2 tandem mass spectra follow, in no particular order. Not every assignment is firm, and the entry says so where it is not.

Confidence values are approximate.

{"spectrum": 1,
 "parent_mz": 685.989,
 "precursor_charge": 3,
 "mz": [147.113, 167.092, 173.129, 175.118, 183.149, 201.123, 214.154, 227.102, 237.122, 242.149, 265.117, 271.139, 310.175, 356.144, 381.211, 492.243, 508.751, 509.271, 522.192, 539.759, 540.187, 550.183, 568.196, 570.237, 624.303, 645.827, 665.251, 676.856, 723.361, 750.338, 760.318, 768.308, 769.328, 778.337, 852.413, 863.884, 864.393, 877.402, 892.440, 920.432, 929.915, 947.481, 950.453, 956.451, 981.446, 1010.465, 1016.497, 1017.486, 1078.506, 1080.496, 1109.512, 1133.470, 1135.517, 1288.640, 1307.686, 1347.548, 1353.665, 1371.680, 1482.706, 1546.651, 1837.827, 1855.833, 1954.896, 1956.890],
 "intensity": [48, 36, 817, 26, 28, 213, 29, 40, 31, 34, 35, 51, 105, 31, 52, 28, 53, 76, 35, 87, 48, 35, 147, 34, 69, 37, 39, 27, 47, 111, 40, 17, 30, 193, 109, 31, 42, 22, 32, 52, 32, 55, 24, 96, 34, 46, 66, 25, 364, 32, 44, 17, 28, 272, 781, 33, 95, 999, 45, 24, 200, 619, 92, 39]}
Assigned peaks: 147.113 (y1); 173.129 (a2); 201.123 (b2); 227.102 (internal PE); 310.175 (y2); 356.144 (internal PEE); 381.211 (y3); 492.243 (y4-NH3); 509.271 (y4); 539.759 (y9++); 568.196 (internal EEDH[+57.0215]); 570.237 (internal PEEVD); 624.303 (y5); 723.361 (y6); 768.308 (b6); 852.413 (y7); 863.884 (y14++); 981.446 (y8); 1078.506 (y9); 1288.640 (y11); 1482.706 (y12); 1837.827 (y15-H2O); 1855.833 (y15); 1954.896 (y16)
Leading candidate: TVEEDH[+57.0215]PIPEEVDQAYK
How sure: 0.50
Next best: TVEE[+57.0215]DHPIPEEVDQAYK 0.20; TVEED[+57.0215]HPIPEEVDQAYK 0.10; TVE[+57.0215]EDHPIPEEVDQAYK 0.05
The peaks do not settle the modification site.
Source protein: Plasma membrane ATPase (SMACR_02399, A0A8S8ZI81); Residues: 485-501

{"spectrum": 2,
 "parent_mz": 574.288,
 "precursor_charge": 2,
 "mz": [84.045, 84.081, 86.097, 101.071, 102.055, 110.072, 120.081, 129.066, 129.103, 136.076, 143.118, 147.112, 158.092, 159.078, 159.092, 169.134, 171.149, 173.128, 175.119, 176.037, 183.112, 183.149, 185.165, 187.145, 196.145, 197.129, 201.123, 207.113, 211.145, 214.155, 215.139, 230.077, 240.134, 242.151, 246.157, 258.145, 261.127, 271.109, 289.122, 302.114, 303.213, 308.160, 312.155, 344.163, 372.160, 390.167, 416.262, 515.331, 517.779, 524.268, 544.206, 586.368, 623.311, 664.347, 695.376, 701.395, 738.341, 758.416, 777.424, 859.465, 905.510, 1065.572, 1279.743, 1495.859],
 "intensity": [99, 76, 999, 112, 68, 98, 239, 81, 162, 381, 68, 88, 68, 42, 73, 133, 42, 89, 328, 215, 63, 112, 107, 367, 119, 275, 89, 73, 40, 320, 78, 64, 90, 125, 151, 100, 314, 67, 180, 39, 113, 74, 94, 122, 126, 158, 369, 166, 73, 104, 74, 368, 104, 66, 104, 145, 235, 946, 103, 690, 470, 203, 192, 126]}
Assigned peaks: 86.097 (imm L/I); 158.092 (y1-NH3); 159.078 (internal TG); 175.119 (y1); 176.037 (b1); 187.145 (internal LT-CO); 197.129 (internal LT-H2O); 215.139 (internal LT); 242.151 (internal GIA); 246.157 (y2); 261.127 (a2); 271.109 (b2-H2O); 289.122 (b2); 372.160 (b3-H2O); 390.167 (b3); 416.262 (y4); 515.331 (y5); 544.206 (b5-H2O); 586.368 (y6); 701.395 (y7); 758.416 (y8); 859.465 (y9)
Leading candidate: [+27.9949]-M[+15.9949]LTGDAVGIAR
How sure: 0.90
Next best: n/a
Formula: C47H82N14O17S; Explained intensity: 55%; Cleavages seen: 9 of 10; Source protein: Plasma membrane ATPase (SMACR_02399, A0A8S8ZI81); Residues: 558-568; Residues whose order the peaks leave open: G8-I9

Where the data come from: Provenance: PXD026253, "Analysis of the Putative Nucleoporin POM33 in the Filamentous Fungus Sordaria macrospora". Organism: Sordaria macrospora. The study asks which proteins interact with the putative nucleoporin POM33 in Sordaria macrospora, and whether it anchors the STRIPAK complex. TagRFP-T pulldowns from a POM33-TagRFP-T complemented deletion strain were compared with a free TagRFP-T control strain, with three biological replicates in two independent experiments, followed by label-free quantification. The proteins had been digested by trypsin. The measurements were made on Q Exactive HF. Note that fragments of known charge are reported as if singly charged.